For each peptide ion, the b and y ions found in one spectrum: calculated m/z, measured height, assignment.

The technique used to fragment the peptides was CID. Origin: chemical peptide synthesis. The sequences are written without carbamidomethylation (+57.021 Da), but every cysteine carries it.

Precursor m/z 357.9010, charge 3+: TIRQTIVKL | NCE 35
BEGIN PEAKS
[812.499, 1%] b7
[713.430, 1%] b6
[701.456, 1%] y6
[600.346, 6%] b5
[573.397, 3%] y5
[499.299, 3%] b4
[485.824, 11%] y8(2+)
[472.349, 15%] y4
[470.801, 18%] b8(2+)
[429.282, 100%] y7(2+)
[406.753, 1%] b7(2+)
[371.240, 1%] b3
[359.265, 2%] y3
[351.231, 3%] y6(2+)
[300.677, 10%] b5(2+)
[287.202, 4%] y5(2+)
[260.197, 6%] y2
[250.153, 4%] b4(2+)
[215.139, 13%] b2
[186.124, 1%] b3(2+)
[180.136, 1%] y3(2+)
[132.102, 6%] y1
[130.602, 1%] y2(2+)
END PEAKS

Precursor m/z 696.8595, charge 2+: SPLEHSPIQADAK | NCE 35
BEGIN PEAKS
[1305.680, 1%] y12
[1246.606, 23%] b12
[1208.627, 10%] y11
[1175.569, 74%] b11
[1095.543, 39%] y10
[1060.542, 14%] b10
[989.505, 20%] b9
[966.500, 90%] y9
[861.446, 13%] b8
[829.441, 100%] y8
[748.362, 3%] b7
[742.409, 78%] y7
[653.344, 29%] y12(2+)
[651.310, 43%] b6
[645.357, 4%] y6
[623.807, 9%] b12(2+)
[604.817, 61%] y11(2+)
[588.288, 12%] b11(2+)
[564.278, 35%] b5
[548.275, 19%] y10(2+)
[532.273, 13%] y5
[530.775, 7%] b10(2+)
[495.256, 6%] b9(2+)
[483.754, 23%] y9(2+)
[431.227, 1%] b8(2+)
[427.219, 22%] b4
[415.224, 1%] y8(2+)
[404.214, 11%] y4
[374.685, 1%] b7(2+)
[333.177, 7%] y3
[326.158, 2%] b6(2+)
[323.182, 2%] y6(2+)
[298.176, 14%] b3
[218.150, 26%] y2
END PEAKS

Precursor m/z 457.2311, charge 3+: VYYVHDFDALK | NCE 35
BEGIN PEAKS
[1110.489, 1%] b9
[1107.547, 1%] y9
[1039.452, 1%] b8
[944.484, 1%] y8
[924.425, 1%] b7
[845.415, 3%] y7
[777.357, 2%] b6
[708.356, 3%] y6
[662.330, 1%] b5
[635.809, 100%] y10(2+)
[612.290, 1%] b10(2+)
[593.329, 1%] y5
[525.271, 1%] b4
[520.230, 1%] b8(2+)
[472.745, 1%] y8(2+)
[462.716, 1%] b7(2+)
[446.261, 1%] y4
[426.202, 1%] b3
[423.211, 1%] y7(2+)
[389.182, 1%] b6(2+)
[354.682, 1%] y6(2+)
[331.668, 4%] b5(2+)
[331.234, 4%] y3
[297.168, 1%] y5(2+)
[263.139, 14%] b2
[260.197, 1%] y2
[223.634, 1%] y4(2+)
[166.121, 1%] y3(2+)
[147.113, 1%] y1
[130.602, 1%] y2(2+)
END PEAKS

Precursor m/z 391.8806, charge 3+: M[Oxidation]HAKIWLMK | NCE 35
BEGIN PEAKS
[896.481, 5%] b7
[889.533, 1%] y7
[818.496, 2%] y6
[783.397, 3%] b6
[690.401, 17%] y5
[597.318, 9%] b5
[577.317, 53%] y4
[514.264, 100%] b8(2+)
[513.799, 100%] y8(2+)
[484.234, 25%] b4
[448.744, 34%] b7(2+)
[445.270, 71%] y7(2+)
[409.751, 14%] y6(2+)
[356.139, 26%] b3
[345.704, 37%] y5(2+)
[299.163, 16%] b5(2+)
[289.162, 9%] y4(2+)
[285.102, 47%] b2
[278.153, 15%] y2
[242.620, 4%] b4(2+)
[196.122, 2%] y3(2+)
[178.573, 1%] b3(2+)
[147.113, 28%] y1
[143.054, 1%] b2(2+)
END PEAKS

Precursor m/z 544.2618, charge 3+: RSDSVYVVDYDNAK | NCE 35
BEGIN PEAKS
[1185.579, 1%] y10
[1184.558, 1%] b10
[1086.510, 1%] y9
[1021.495, 2%] b9
[923.447, 6%] y8
[906.468, 5%] b8
[824.378, 56%] y7
[807.400, 65%] b7
[742.836, 9%] b13(2+)
[737.838, 1%] y13(2+)
[725.310, 99%] y6
[708.331, 52%] b6
[707.318, 8%] b12(2+)
[694.322, 1%] y12(2+)
[650.296, 5%] b11(2+)
[610.283, 39%] y5
[593.293, 15%] y10(2+)
[592.783, 15%] b10(2+)
[545.268, 1%] b5
[543.759, 1%] y9(2+)
[511.251, 25%] b9(2+)
[462.227, 22%] y8(2+)
[453.738, 82%] b8(2+)
[447.220, 12%] y4
[446.199, 6%] b4
[412.693, 38%] y7(2+)
[404.203, 100%] b7(2+)
[363.159, 3%] y6(2+)
[359.167, 1%] b3
[354.669, 9%] b6(2+)
[332.193, 3%] y3
[305.645, 1%] y5(2+)
[273.138, 1%] b5(2+)
[244.140, 1%] b2
[224.114, 1%] y4(2+)
[223.603, 1%] b4(2+)
[218.150, 1%] y2
[180.087, 1%] b3(2+)
END PEAKS

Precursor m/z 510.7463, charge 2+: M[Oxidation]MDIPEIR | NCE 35
BEGIN PEAKS
[873.450, 9%] y7
[846.374, 5%] b7
[742.409, 100%] y6
[733.290, 10%] b6
[627.382, 51%] y5
[604.247, 2%] b5
[514.298, 6%] y4
[507.194, 1%] b4
[437.229, 1%] y7(2+)
[417.246, 5%] y3
[394.110, 61%] b3
[314.195, 1%] y5(2+)
[288.203, 75%] y2
[279.083, 34%] b2
[257.653, 3%] y4(2+)
[175.119, 12%] y1
END PEAKS

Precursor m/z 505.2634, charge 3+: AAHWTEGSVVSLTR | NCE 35
BEGIN PEAKS
[1125.532, 1%] b11
[1038.500, 1%] b10
[939.432, 15%] b9
[840.363, 9%] b8
[761.452, 1%] y7
[753.331, 3%] b7
[721.873, 2%] y13(2+)
[696.310, 7%] b6
[686.354, 2%] y12(2+)
[670.336, 4%] b13(2+)
[619.812, 20%] b12(2+)
[617.825, 4%] y11(2+)
[575.351, 75%] y5
[563.270, 26%] b11(2+)
[519.754, 34%] b10(2+)
[476.283, 100%] y4
[474.261, 8%] y9(2+)
[470.220, 95%] b9(2+)
[466.220, 2%] b4
[420.685, 12%] b8(2+)
[409.740, 4%] y8(2+)
[389.251, 25%] y3
[381.229, 3%] y7(2+)
[377.169, 13%] b7(2+)
[337.713, 25%] y6(2+)
[288.179, 24%] y5(2+)
[284.137, 2%] b5(2+)
[280.140, 3%] b3
[276.167, 14%] y2
[233.614, 2%] b4(2+)
[195.129, 1%] y3(2+)
[175.119, 3%] y1
[143.081, 1%] b2
END PEAKS